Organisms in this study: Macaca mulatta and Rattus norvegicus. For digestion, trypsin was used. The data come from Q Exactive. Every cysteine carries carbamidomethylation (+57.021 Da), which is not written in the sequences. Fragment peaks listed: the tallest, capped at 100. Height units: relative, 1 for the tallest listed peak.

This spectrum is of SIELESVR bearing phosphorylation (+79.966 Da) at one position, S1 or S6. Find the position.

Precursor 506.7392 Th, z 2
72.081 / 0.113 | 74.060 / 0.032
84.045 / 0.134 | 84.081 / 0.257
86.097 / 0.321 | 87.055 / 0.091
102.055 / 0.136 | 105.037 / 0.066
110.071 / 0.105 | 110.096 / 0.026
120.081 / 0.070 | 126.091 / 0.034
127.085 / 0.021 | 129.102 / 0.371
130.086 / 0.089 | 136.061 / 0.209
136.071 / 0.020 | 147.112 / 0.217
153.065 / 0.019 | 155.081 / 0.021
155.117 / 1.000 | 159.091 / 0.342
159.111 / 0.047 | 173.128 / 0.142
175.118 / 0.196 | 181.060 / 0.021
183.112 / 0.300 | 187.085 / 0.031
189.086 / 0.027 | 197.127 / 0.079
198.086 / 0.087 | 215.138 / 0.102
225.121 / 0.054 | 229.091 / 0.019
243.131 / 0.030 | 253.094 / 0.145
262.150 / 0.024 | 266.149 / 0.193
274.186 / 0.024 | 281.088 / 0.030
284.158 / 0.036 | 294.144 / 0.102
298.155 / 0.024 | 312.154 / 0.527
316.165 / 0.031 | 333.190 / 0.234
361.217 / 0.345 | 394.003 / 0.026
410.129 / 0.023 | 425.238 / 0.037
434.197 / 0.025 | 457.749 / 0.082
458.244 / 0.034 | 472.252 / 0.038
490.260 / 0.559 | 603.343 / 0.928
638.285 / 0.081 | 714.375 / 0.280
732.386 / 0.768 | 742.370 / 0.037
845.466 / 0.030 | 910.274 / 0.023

Modification at S1 explains y4 at 490.260, y5 at 603.343 and y6 at 732.386; modification at S6 does not. The modified site is S1, giving S(+79.97)IELESVR.

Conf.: 99%
Labelled peaks: [(72.081, "imm. V"), (84.045, "imm. E-H2O"), (86.097, "imm. L/I"), (102.055, "imm. E"), (175.118, "y1"), (183.112, "b2-H3PO4"), (215.138, "int IE-CO"), (225.121, "int IE-H2O"), (243.131, "int IE"), (253.094, "a2"), (274.186, "y2"), (281.088, "b2"), (312.154, "b3-H3PO4"), (361.217, "y3"), (410.129, "b3"), (425.238, "b4-H3PO4"), (457.749, "parent-H3PO4++"), (472.252, "y4-H2O"), (490.260, "y4"), (603.343, "y5"), (714.375, "y6-H2O"), (732.386, "y6"), (845.466, "y7")]